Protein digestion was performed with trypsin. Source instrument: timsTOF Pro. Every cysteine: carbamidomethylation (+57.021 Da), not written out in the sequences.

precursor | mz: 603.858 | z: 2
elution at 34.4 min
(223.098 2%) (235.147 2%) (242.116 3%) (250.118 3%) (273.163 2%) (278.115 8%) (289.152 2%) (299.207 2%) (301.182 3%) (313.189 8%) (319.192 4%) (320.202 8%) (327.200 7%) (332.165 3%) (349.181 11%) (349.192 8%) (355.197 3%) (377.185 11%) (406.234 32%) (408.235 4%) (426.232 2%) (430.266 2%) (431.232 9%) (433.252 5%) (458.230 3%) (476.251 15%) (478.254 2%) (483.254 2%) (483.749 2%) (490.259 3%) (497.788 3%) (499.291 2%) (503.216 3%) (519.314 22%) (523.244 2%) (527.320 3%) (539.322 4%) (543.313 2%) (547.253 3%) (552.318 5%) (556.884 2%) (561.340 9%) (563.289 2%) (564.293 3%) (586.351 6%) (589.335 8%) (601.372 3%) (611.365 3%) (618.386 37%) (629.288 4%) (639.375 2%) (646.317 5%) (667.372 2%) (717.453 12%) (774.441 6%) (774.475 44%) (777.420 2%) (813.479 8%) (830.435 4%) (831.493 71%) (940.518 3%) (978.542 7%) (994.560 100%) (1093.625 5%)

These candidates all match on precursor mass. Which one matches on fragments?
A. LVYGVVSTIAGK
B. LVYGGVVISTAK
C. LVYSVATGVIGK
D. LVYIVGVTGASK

The answer is B, LVYGGVVISTAK. The b and y ions that match come to 6 for A, 13 for B, 4 for C and 4 for D.

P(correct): 0.99
Ion assignments:
y3: 319.192
y4: 406.234
y5: 519.314
y6: 618.386
y7: 717.453
y8: 774.475
y9: 831.493
y10: 994.560
y10^2: 497.788
y11: 1093.625
b4: 433.252
b5: 490.259
b6: 589.335
y3-H2O: 301.182
y9-H2O: 813.479
a6: 561.340
internal YGG: 278.115
internal GGVV: 313.189
internal VYGG: 377.185